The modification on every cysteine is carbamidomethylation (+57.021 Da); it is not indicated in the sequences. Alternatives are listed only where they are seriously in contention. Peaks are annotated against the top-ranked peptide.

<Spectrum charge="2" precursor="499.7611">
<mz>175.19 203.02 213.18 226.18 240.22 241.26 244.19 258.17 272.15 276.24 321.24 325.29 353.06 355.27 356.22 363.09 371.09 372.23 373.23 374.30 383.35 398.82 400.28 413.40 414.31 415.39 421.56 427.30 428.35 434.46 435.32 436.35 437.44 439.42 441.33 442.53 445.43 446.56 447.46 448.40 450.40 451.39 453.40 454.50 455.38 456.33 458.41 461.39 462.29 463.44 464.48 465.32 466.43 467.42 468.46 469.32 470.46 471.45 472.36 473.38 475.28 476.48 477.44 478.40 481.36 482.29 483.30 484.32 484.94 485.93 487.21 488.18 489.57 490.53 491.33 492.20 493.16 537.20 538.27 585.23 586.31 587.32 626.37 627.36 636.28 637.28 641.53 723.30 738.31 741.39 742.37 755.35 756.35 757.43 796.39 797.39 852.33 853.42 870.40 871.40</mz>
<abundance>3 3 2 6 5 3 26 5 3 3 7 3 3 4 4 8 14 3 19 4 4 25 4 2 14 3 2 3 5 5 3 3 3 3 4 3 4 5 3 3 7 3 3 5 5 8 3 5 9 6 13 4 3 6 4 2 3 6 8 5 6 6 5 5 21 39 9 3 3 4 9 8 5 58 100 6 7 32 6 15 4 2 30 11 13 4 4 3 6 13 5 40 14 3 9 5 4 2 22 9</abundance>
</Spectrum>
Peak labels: 244.19 -> y2 | 414.31 -> y4 | 626.37 -> y6 | 741.39 -> y7 | 870.40 -> y8 | 258.17 -> b2 | 373.23 -> b3 | 585.23 -> b5 | 755.35 -> b7 | 226.18 -> y2-H2O | 240.22 -> b2-H2O | 355.27 -> b3-H2O | 738.31 -> b7-NH3 | 490.53 -> p-H2O++ | 374.30 -> b3 iso1 | 415.39 -> y4 iso1 | 586.31 -> b5 iso1 | 627.36 -> y6 iso1 | 742.37 -> y7 iso1 | 756.35 -> b7 iso1 | 871.40 -> y8 iso1
Peptide: KEDPDAVPK, 0.99
Modifications: none
Chemical formula: C43H71N11O16
Calculated mass: 997.5080 Da
Error: -0.4 ppm

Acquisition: Organism of origin: Magallana gigas. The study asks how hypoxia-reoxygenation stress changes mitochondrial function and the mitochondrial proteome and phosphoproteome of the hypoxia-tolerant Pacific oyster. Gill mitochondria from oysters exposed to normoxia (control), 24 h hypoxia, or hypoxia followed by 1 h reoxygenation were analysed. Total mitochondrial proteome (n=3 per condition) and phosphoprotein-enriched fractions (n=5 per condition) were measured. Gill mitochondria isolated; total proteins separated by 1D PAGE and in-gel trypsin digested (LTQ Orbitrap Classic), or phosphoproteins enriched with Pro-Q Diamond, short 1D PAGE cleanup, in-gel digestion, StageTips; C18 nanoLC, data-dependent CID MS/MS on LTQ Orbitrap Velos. The sample: material: gill mitochondria; extract: phosphoprotein-enriched mitochondrial proteins. Proteins were proteolysed with trypsin. Fragment masses are of low resolution, good to about 0.5 m/z.